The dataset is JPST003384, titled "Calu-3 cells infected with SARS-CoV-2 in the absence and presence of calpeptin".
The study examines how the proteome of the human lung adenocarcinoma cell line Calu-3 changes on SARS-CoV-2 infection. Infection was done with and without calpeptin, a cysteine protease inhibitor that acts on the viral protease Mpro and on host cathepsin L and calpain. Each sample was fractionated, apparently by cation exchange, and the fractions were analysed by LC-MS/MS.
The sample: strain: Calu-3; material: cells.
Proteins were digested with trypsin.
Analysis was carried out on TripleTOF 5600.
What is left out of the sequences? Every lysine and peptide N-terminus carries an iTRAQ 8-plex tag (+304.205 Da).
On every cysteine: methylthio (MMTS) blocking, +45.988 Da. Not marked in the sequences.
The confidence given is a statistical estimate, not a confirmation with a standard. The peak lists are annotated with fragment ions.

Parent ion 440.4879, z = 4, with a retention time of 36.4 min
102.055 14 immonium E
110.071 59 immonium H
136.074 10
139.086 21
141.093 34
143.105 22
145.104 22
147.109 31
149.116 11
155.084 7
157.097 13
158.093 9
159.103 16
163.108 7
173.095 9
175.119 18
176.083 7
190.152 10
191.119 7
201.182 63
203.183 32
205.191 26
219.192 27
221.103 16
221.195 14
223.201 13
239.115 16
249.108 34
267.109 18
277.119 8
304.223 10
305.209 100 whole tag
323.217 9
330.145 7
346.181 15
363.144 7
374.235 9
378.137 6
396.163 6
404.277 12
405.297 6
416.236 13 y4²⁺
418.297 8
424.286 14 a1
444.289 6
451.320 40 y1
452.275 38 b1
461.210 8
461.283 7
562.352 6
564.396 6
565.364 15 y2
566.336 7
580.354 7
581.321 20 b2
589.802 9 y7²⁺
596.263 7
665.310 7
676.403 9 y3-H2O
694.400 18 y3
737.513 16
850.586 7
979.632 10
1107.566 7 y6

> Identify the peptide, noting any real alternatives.
FEAFEHENK (confidence 99%)

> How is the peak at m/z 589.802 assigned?
Peak m/z 589.802 -> y7²⁺: the last 7 residues (AFEHENK), charge 2+.

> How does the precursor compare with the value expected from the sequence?
The calculated m/z equals 440.4872; accordingly, the error equals +1.5 ppm.

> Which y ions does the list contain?
y1, y2, y3, y4, y6 and y7.

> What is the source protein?
Vacuolar protein sorting-associated protein 29 (VPS29, Q9UBQ0), residues 119 to 127.